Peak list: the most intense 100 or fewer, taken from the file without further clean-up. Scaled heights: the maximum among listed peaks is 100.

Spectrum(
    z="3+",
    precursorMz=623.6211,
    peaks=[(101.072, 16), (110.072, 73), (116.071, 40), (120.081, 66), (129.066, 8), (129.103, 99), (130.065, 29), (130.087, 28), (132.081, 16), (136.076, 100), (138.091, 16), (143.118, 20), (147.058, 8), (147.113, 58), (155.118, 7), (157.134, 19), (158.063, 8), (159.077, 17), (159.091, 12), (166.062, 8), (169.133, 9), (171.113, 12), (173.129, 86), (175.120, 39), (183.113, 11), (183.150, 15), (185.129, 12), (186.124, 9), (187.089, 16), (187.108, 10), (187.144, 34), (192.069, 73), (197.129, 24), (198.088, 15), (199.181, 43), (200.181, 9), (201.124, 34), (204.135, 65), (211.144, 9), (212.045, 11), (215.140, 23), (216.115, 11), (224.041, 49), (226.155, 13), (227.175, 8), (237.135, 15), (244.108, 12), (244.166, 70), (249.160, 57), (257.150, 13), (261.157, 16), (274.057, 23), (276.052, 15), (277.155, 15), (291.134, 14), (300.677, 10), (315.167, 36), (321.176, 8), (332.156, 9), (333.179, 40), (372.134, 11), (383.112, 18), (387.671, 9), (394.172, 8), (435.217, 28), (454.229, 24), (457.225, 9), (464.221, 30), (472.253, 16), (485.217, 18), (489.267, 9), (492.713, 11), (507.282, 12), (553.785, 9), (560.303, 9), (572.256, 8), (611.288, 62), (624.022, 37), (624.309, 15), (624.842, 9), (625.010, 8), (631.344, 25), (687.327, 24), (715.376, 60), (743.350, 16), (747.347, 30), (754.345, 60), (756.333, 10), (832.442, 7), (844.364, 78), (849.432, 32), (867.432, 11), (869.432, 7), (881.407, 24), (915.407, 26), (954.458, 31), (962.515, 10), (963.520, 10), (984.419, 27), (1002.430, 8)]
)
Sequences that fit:
- M(ox)SHISTGGGASLE(me)FMEGK (0.80)
- MSH(ox)ISTGGGASLE(me)FMEGK (0.10)
The site of the modification is ambiguous.
Protein match: Phosphoglycerate kinase (pgk, P40924)
Precursor neutral mass: 1867.841 Da
Interpreted peaks, taking the likeliest candidate: 147.113 (y1); 204.135 (y2); 333.179 (y3); 464.221 (y4); 611.288 (y5); 754.345 (y6); 867.432 (y7); 954.458 (y8); 372.134 (b3); 485.217 (b4); 572.256 (b5); 394.172 (b8(2+)); 844.364 (b9); 915.407 (b10); 1002.430 (b11); 129.103 (y1-18); 130.087 (y1-17); 186.124 (y2-18); 187.108 (y2-17); 315.167 (y3-18); 849.432 (y7-18); 984.419 (b11-18); 492.713 (b11-18(2+)); 457.225 (a4); 110.072 (H immonium); 120.081 (F immonium)

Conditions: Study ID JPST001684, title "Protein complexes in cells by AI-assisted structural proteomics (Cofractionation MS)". This sample is of Bacillus subtilis subsp. subtilis str. 168 origin. Sample details: strain: 168. Cleavage enzyme: trypsin. The measurements were made on Q Exactive.